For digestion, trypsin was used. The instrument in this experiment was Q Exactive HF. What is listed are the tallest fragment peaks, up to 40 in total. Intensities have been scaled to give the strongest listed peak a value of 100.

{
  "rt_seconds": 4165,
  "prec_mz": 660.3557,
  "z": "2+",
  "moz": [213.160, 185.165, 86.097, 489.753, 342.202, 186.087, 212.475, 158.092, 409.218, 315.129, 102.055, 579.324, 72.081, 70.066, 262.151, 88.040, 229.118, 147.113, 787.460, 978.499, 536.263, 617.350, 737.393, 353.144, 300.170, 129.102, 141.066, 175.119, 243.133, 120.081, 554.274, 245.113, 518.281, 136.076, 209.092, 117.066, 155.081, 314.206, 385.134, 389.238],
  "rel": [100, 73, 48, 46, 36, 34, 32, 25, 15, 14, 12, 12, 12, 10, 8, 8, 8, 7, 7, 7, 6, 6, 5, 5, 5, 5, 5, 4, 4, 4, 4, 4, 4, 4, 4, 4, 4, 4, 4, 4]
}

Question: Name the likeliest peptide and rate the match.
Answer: IVEPGSGTGIFSR
Certainty: 90%

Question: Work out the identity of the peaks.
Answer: imm(P) (70.066) | imm(V) (72.081) | imm(L/I) (86.097) | imm(E) (102.055) | imm(F) (120.081) | int. PG (155.081) | y1-NH3+ (158.092) | y1+ (175.119) | a2+ (185.165) | b2+ (213.160) | int. VE (229.118) | y2+ (262.151) | a3+ (314.206) | b3+ (342.202) | y3+ (409.218) | y10++ (489.753) | y11++ (554.274) | y5+ (579.324) | y7+ (737.393) | y10+ (978.499)
Probably co-isolated: NAESMGLVEIEK/2 at m/z 660.33, with y1+ (147.113) | b2+ (186.087) | b3+ (315.129) | y3+ (389.238) | y4+ (518.281) | y5+ (617.350) | y7+ (787.460)